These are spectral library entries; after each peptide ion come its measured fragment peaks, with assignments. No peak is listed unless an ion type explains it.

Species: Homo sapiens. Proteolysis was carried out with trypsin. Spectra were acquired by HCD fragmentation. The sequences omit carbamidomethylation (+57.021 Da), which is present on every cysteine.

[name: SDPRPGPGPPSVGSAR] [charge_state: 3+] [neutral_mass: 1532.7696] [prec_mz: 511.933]
- 175.072|248 = a2
- 175.120|82 = y1
- 203.067|169 = b2
- 254.163|223 = int PR
- 385.715|395 = y8++
- 390.212|212 = y4
- 408.238|87 = int PRPG
- 489.277|57 = y5
- 539.789|72 = y12++
- 562.312|720 = int PRPGPG
- 576.313|248 = y6
- 617.843|45 = y13++
- 655.352|79 = y7-H2O
- 657.362|61 = y14-H2O++
- 657.862|74 = y14-NH3++
- 666.364|1000 = y14++
- 673.366|936 = y7
- 764.365|244 = b8
- 770.428|46 = y8
Estimated probability: 99%